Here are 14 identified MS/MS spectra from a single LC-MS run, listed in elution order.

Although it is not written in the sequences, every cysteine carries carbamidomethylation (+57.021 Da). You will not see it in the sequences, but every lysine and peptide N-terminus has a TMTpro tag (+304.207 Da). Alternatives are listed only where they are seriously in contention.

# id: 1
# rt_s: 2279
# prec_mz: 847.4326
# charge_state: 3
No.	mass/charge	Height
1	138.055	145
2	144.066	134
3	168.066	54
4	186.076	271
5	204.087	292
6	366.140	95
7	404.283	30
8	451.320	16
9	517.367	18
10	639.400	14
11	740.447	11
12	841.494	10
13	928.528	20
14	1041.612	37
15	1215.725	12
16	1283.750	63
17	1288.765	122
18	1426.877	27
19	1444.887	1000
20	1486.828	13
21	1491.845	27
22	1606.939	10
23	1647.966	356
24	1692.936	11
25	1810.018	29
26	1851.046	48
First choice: VLSTTSTK, carrying O-linked sugar of composition HexNAc3Hex3 (+1095.397 Da) at an undetermined site 90%
Peak assignments: 1444.89 Y0 | 1647.97 Y1 | 204.09 ox HexNAc | 186.08 ox HexNAc-H2O | 138.06 ox HexNAc fragment | 144.07 ox HexNAc fragment | 366.14 ox HexHexNAc | 168.07 ox HexNAc-2H2O | 1041.61 y7 | 404.28 b1 | 928.53 y6 | 517.37 b2 | 451.32 y1 | 639.40 y3 | 740.45 y4 | 841.49 y5

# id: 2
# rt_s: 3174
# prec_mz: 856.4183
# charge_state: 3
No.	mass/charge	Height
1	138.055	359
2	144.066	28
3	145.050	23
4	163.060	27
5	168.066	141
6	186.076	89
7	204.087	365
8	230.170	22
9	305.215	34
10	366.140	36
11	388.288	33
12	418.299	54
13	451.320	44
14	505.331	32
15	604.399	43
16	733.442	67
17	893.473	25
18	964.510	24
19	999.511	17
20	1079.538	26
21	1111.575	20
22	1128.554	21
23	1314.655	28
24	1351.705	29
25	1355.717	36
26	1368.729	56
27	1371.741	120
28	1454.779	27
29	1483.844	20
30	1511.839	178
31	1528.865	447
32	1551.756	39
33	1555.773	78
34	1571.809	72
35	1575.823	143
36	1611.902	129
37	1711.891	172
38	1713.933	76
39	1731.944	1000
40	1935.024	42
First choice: LSVECANK carrying about 1038 Da of N-glycan of unsettled composition 90%
Peak assignments: 1731.94 Y1 | 1528.87 Y0 | 204.09 ox HexNAc | 138.06 ox HexNAc fragment | 168.07 ox HexNAc-2H2O | 186.08 ox HexNAc-H2O | 733.44 b4 | 418.30 b1 | 451.32 y1 | 604.40 b3 | 1935.02 Y2 | 366.14 ox HexHexNAc | 305.22 tag ion | 505.33 b2 | 144.07 ox HexNAc fragment | 893.47 b5 | 964.51 b6 | 1111.58 y7

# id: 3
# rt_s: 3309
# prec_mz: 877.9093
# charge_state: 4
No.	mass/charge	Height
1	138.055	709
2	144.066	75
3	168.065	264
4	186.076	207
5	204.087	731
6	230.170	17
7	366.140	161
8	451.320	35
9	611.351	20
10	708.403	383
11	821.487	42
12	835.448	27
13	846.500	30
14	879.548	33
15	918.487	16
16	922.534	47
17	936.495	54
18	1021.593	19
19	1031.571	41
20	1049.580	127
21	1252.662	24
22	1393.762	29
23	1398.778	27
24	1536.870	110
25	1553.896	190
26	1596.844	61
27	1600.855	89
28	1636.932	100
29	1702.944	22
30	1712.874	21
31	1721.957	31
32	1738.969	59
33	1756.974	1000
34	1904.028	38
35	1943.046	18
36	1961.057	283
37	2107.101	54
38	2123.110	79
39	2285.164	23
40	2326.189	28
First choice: GGNVTLPCK with an N-glycan of about 1955 Da, composition not settled 90%
Peak assignments: 1756.97 Y1 | 204.09 ox HexNAc | 138.06 ox HexNAc fragment | 708.40 y3 | 168.07 ox HexNAc-2H2O | 186.08 ox HexNAc-H2O | 1553.90 Y0 | 366.14 ox HexHexNAc | 144.07 ox HexNAc fragment | 922.53 y5 | 821.49 y4 | 451.32 y1 | 846.50 b6 | 611.35 y2 | 1021.59 y6

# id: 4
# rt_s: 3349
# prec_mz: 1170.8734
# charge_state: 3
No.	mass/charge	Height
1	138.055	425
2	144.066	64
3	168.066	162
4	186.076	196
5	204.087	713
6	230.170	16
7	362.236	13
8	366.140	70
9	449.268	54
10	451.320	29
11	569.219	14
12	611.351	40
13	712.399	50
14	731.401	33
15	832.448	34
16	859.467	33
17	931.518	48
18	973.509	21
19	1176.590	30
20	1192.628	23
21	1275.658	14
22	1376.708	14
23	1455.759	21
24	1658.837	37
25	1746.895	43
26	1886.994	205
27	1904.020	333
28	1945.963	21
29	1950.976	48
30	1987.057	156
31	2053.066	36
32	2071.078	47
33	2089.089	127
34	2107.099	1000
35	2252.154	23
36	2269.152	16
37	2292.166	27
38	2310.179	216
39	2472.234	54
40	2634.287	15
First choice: GSPGQTVNFTCK with an N-glycan of about 1607 Da, composition not settled 90%
Peak assignments: 2107.10 Y1 | 204.09 ox HexNAc | 138.06 ox HexNAc fragment | 1904.02 Y0 | 2310.18 Y2 | 186.08 ox HexNAc-H2O | 168.07 ox HexNAc-2H2O | 366.14 ox HexHexNAc | 144.07 ox HexNAc fragment | 449.27 b2 | 2472.23 Y3 | 712.40 y3 | 931.52 b7 | 611.35 y2 | 832.45 b6 | 731.40 b5 | 859.47 y4 | 451.32 y1 | 1192.63 b9 | 1455.76 y10 | 973.51 y5 | 2634.29 Y4 | 1275.66 b10-18 | 362.24 b1

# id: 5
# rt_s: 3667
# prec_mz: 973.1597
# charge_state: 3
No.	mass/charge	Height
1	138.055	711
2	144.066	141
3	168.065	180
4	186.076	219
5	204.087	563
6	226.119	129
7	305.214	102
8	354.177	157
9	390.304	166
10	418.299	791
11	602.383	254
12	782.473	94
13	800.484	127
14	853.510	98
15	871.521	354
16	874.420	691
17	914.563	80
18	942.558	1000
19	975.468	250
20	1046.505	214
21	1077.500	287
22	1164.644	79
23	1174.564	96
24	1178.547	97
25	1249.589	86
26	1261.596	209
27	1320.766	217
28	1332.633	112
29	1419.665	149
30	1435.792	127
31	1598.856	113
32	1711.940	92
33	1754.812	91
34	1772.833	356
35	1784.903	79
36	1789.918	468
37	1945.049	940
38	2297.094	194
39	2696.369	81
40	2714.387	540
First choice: LPSPTAAPQQSASQATPMTQGQGR with O-linked sugar of composition HexNAc1 (+203.079 Da) (unlocalised) 90%
Peak assignments: 942.56 b7 | 418.30 b1 | 138.06 ox HexNAc fragment | 874.42 y8 | 204.09 ox HexNAc | 2714.39 Y0 | 1772.83 y17 | 871.52 b6 | 602.38 b3 | 975.47 y9 | 186.08 ox HexNAc-H2O | 1046.51 y10 | 1261.60 y12 | 2297.09 y23 | 168.07 ox HexNAc-2H2O | 390.30 a1 | 354.18 int. PQQ | 1419.67 y14 | 144.07 ox HexNAc fragment | 226.12 int. PQ | 1435.79 b12-18 | 800.48 b5 | 1332.63 y13 | 305.21 tag ion | 853.51 b6-18 | 1174.56 y11 | 782.47 b5-18 | 1754.81 y17-18 | 914.56 a7

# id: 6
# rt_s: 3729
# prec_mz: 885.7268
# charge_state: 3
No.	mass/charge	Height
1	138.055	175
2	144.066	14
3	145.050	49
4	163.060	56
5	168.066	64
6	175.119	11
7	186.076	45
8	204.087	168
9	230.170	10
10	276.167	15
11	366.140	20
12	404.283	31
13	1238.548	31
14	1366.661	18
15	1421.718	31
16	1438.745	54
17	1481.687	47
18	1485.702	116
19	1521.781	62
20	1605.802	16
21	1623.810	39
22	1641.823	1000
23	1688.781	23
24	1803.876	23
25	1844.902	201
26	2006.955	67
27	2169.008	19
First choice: VWCLGN[Glycan:HexNAc2Hex5]ETR 90%
Precursor mass error: -0.1 ppm
Intensity explained: 78%
Peak assignments: 1641.82 Y1 | 1844.90 Y2 | 138.06 ox HexNAc fragment | 204.09 ox HexNAc | 2006.96 Y3 | 168.07 ox HexNAc-2H2O | 1438.75 Y0 | 186.08 ox HexNAc-H2O | 404.28 b1 | 366.14 ox HexHexNAc | 2169.01 Y4 | 276.17 y2 | 144.07 ox HexNAc fragment | 175.12 y1

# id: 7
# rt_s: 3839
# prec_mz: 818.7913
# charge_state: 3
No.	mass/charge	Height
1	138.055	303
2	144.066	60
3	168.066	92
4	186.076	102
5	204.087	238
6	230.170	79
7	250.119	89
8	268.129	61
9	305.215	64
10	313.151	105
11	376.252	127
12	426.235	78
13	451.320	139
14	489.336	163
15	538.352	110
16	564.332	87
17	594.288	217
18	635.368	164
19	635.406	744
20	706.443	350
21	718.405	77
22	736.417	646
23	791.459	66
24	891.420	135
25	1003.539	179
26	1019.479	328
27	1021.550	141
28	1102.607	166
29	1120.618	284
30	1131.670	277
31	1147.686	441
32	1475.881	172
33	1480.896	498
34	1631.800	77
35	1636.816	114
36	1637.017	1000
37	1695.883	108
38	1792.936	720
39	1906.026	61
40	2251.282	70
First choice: STAATPSTVPTNIAPSK and O-linked sugar of composition HexNAc1 (+203.079 Da), position not fixed by the fragments 90%
Peak assignments: 635.41 y3 | 736.42 b5 | 706.44 y4 | 138.06 ox HexNAc fragment | 1120.62 b9 | 1131.67 y8 | 204.09 ox HexNAc | 1003.54 b8-18 | 1102.61 b9-18 | 635.37 b4 | 1021.55 b8 | 451.32 y1 | 538.35 y2 | 313.15 int. PTN | 186.08 ox HexNAc-H2O | 168.07 ox HexNAc-2H2O | 564.33 b3 | 426.24 int. PTNI | 718.41 b5-18 | 2251.28 Y0 | 305.22 tag ion | 144.07 ox HexNAc fragment

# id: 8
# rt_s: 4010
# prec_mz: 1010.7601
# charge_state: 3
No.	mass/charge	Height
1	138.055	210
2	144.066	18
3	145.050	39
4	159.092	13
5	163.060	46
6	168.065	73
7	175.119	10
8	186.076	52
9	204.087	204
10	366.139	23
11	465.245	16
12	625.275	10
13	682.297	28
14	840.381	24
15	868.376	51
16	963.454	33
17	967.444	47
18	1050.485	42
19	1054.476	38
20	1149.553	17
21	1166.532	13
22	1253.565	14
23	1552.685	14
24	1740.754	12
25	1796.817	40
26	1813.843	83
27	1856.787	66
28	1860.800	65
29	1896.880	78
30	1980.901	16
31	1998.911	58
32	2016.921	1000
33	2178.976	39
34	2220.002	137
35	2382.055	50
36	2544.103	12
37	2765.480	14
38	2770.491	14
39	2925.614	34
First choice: CCGWVSPSN[Glycan:HexNAc2Hex5]WTR 90%
Precursor mass error: -0.1 ppm
Intensity explained: 76%
From protein: CD82 antigen (Cd82, O70352)
Protein's organism: Rattus norvegicus
Peak assignments: 2016.92 Y1 | 138.06 ox HexNAc fragment | 204.09 ox HexNAc | 2220.00 Y2 | 1813.84 Y0 | 168.07 ox HexNAc-2H2O | 186.08 ox HexNAc-H2O | 868.38 b4 | 2382.06 Y3 | 967.44 b5 | 1054.48 b6 | 682.30 b3 | 840.38 a4 | 366.14 ox HexHexNAc | 144.07 ox HexNAc fragment | 465.25 b1 | 159.09 immonium W | 2544.10 Y4 | 625.28 b2 | 175.12 y1

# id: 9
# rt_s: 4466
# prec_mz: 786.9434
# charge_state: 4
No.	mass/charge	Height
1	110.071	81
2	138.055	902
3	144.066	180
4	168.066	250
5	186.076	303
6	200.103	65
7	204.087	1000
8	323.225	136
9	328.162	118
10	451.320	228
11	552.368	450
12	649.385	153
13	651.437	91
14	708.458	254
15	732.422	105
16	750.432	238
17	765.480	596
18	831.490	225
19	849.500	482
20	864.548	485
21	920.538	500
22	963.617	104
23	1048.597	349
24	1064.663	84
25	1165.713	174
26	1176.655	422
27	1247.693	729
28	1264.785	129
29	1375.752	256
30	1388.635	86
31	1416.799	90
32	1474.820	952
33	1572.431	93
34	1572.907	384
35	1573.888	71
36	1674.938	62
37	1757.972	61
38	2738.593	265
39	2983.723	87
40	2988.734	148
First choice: SGTVTVAQQAQVVTTVVGGVTK with O-linked sugar of composition HexNAc2 (+406.159 Da) (unlocalised) 90%
Peak assignments: 204.09 ox HexNAc | 1474.82 b12 | 138.06 ox HexNAc fragment | 1247.69 b10 | 765.48 y5 | 920.54 b7 | 864.55 y6 | 849.50 b6 | 552.37 y2 | 1176.66 b9 | 1048.60 b8 | 186.08 ox HexNAc-H2O | 2738.59 Y0 | 1375.75 b11 | 708.46 y4 | 168.07 ox HexNAc-2H2O | 750.43 b5 | 451.32 y1 | 831.49 b6-18 | 144.07 ox HexNAc fragment | 1165.71 y9 | 649.39 b4 | 1264.79 y10 | 328.16 int. AQQ | 732.42 b5-18 | 963.62 y7 | 651.44 y3 | 1064.66 y8 | 1573.89 b13 | 200.10 int. AQ | 1674.94 b14 | 1757.97 b15-18

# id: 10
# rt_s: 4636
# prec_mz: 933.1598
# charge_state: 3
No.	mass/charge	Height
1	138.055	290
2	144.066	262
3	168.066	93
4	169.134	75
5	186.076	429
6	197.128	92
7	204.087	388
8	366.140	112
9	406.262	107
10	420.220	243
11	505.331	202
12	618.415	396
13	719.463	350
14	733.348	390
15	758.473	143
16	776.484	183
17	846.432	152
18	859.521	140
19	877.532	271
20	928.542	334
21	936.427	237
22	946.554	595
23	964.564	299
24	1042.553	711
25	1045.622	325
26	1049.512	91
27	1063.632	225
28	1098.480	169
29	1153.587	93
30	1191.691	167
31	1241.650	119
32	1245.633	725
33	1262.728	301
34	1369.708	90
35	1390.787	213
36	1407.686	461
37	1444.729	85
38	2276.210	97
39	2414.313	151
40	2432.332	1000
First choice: TVLTGTSVQAQPVLPTDSASR and O-linked sugar of composition HexNAc1Hex1 (+365.132 Da), position not fixed by the fragments 90%
Peak assignments: 2432.33 Y0 | 1042.55 y10 | 946.55 b7-18 | 186.08 ox HexNAc-H2O | 618.42 b3 | 733.35 y7 | 204.09 ox HexNAc | 719.46 b4 | 1045.62 b8-18 | 1262.73 b10 | 964.56 b7 | 138.06 ox HexNAc fragment | 877.53 b6 | 144.07 ox HexNAc fragment | 420.22 y4 | 1063.63 b8 | 1390.79 b11 | 505.33 b2 | 776.48 b5 | 1191.69 b9 | 846.43 y8 | 758.47 b5-18 | 859.52 b6-18 | 1241.65 y12 | 366.14 ox HexHexNAc | 406.26 b1 | 168.07 ox HexNAc-2H2O | 1153.59 y11-17 | 197.13 int. PV | 1369.71 y13 | 169.13 int. PV-28

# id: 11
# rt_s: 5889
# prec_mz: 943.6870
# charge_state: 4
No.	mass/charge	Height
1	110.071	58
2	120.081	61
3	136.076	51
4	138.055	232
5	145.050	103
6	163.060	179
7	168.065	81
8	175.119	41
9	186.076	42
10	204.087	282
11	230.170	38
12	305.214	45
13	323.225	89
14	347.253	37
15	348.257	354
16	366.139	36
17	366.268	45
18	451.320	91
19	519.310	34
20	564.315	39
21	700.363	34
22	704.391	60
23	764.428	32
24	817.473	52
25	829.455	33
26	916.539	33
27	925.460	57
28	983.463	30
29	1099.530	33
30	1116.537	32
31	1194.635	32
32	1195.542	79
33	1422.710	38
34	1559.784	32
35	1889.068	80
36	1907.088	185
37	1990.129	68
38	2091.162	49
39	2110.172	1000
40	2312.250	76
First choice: VDGQLVN[Glycan:HexNAc2Hex9]LTLVEFR 90%
Precursor mass error: -0.0 ppm
Intensity explained: 56%
From protein: Contactin-associated protein 1 (Cntnap1, P97846)
Protein's organism: Rattus norvegicus
Peak assignments: 2110.17 Y1 | 204.09 ox HexNAc | 138.06 ox HexNAc fragment | 1907.09 Y0 | 168.07 ox HexNAc-2H2O | 120.08 immonium F | 704.39 b4 | 817.47 b5 | 305.21 tag ion | 186.08 ox HexNAc-H2O | 175.12 y1 | 366.14 ox HexHexNAc | 519.31 b2 | 916.54 b6 | 764.43 y6

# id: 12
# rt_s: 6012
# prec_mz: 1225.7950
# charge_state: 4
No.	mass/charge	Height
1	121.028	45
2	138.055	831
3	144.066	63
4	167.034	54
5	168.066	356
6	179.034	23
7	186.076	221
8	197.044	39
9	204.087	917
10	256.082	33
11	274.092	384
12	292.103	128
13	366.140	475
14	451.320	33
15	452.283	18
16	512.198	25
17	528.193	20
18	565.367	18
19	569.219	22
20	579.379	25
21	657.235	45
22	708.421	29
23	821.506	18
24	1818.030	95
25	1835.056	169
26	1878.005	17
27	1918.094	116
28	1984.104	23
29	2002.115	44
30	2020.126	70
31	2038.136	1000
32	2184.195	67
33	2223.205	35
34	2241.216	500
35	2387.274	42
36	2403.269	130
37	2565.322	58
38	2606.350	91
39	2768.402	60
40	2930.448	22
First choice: FINSTFLEQK, glycosylated (about 3065 Da of glycan, composition uncertain) 90%
Peak assignments: 2038.14 Y1 | 204.09 ox HexNAc | 138.06 ox HexNAc fragment | 2241.22 Y2 | 366.14 ox HexHexNAc | 274.09 ox NeuAc-H2O | 168.07 ox HexNAc-2H2O | 186.08 ox HexNAc-H2O | 1835.06 Y0 | 2403.27 Y3 | 292.10 ox NeuAc | 2184.20 Y1+Fuc | 144.07 ox HexNAc fragment | 2565.32 Y4 | 657.24 ox HexHexNAcNeuAc | 2387.27 Y2+Fuc | 451.32 y1 | 708.42 y3 | 512.20 ox HexHexNAcFuc | 579.38 y2 | 528.19 ox Hex2HexNAc | 821.51 y4 | 452.28 b1 | 565.37 b2

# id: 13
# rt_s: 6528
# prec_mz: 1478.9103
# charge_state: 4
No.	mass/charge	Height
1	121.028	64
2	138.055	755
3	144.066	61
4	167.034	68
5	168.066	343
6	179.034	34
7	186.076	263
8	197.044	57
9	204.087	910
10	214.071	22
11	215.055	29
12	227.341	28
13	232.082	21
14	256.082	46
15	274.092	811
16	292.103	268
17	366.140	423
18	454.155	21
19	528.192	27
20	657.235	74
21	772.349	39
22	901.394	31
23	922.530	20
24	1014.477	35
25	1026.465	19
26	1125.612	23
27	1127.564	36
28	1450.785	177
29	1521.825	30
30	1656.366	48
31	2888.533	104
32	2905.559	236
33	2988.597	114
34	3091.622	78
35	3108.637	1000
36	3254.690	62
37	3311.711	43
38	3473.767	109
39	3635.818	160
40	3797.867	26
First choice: ATAFN[Glycan:HexNAc5Hex6Fuc1NeuAc3]LSVEFAPIILLESHCAAAR 90%
Precursor mass error: +0.8 ppm
Intensity explained: 89%
From protein: Myelin-associated glycoprotein (Mag, P07722)
Protein's organism: Rattus norvegicus
Peak assignments: 3108.64 Y1 | 204.09 ox HexNAc | 274.09 ox NeuAc-H2O | 138.06 ox HexNAc fragment | 366.14 ox HexHexNAc | 168.07 ox HexNAc-2H2O | 292.10 ox NeuAc | 186.08 ox HexNAc-H2O | 2905.56 Y0 | 1450.79 y13 | 3635.82 Y4 | 3473.77 Y3 | 657.24 ox HexHexNAcNeuAc | 3254.69 Y1+Fuc | 144.07 ox HexNAc fragment | 1656.37 Y2^2+ | 3311.71 Y2 | 772.35 y7 | 1127.56 y10 | 1014.48 y9 | 901.39 y8 | 1521.83 y14 | 528.19 ox Hex2HexNAc | 3797.87 Y5 | 922.53 b6

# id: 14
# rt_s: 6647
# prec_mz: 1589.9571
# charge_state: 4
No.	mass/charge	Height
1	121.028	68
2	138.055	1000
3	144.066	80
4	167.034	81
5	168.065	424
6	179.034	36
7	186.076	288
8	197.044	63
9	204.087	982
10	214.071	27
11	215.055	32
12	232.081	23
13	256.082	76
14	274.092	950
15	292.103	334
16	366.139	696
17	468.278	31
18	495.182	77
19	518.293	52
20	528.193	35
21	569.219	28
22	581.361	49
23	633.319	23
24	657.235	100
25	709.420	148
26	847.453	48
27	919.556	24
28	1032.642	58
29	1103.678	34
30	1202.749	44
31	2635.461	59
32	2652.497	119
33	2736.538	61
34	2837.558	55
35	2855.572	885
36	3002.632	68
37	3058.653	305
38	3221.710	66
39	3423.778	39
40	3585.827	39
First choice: YLQPLLAVQFTN[Glycan:HexNAc7Hex6Fuc1NeuAc4]LTLDTEIR 90%
Precursor mass error: +0.2 ppm
Intensity explained: 88%
From protein: Sodium/potassium-transporting ATPase subunit beta-1 (Atp1b1, P07340)
Protein's organism: Rattus norvegicus
Peak assignments: 138.06 ox HexNAc fragment | 204.09 ox HexNAc | 274.09 ox NeuAc-H2O | 2855.57 Y1 | 366.14 ox HexHexNAc | 168.07 ox HexNAc-2H2O | 292.10 ox NeuAc | 3058.65 Y2 | 186.08 ox HexNAc-H2O | 709.42 b3 | 2652.50 Y0 | 657.24 ox HexHexNAcNeuAc | 144.07 ox HexNAc fragment | 1032.64 b6 | 518.29 y4 | 581.36 b2 | 847.45 y7 | 1202.75 b8 | 528.19 ox Hex2HexNAc | 1103.68 b7 | 468.28 b1 | 919.56 b5 | 633.32 y5

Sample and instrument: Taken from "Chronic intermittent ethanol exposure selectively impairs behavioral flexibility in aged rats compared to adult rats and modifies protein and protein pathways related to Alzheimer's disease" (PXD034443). The sample was sourced from Rattus norvegicus. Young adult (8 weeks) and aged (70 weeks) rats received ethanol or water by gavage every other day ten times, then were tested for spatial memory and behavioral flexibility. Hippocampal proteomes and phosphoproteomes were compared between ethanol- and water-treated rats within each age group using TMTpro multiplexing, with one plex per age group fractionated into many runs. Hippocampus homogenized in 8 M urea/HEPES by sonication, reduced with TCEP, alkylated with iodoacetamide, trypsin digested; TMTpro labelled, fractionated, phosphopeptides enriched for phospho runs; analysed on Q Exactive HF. The sample: material: hippocampus; time: young adult (8 weeks old at start); tmt mix: ethanol gavage and water gavage rats; fraction: 4. Enzyme: trypsin. The instrument was Q Exactive HF.